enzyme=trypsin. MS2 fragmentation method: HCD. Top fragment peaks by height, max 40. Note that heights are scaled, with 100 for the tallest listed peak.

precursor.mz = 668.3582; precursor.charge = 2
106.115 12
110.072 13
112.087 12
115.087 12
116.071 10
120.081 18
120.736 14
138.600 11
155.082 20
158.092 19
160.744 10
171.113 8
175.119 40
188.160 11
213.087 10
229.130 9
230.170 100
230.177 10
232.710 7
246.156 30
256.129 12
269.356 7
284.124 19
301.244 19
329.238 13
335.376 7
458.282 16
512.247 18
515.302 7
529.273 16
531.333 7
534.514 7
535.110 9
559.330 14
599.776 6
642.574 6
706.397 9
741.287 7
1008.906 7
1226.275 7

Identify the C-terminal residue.
Arginine, i.e. R.

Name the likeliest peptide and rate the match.
(tmt)-VETFTPGEAR
Estimated confidence: 99%

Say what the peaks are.
175.119 → y1
246.156 → y2
529.273 → y5
329.238 → b1
458.282 → b2
559.330 → b3
706.397 → b4
158.092 → y1-NH3
229.130 → y2-NH3
512.247 → y5-NH3
301.244 → a1
531.333 → a3
256.129 → int. TPG
284.124 → int. PGE
112.087 → imm(R-NH3)
120.081 → imm(F)
230.170 → intact tag

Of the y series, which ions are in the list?
y1, y2 and y5.

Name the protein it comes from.
Asparagine synthetase [glutamine-hydrolyzing] (AsnS, Q7KTW9), residues 185 to 194.

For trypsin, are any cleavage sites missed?
No, none.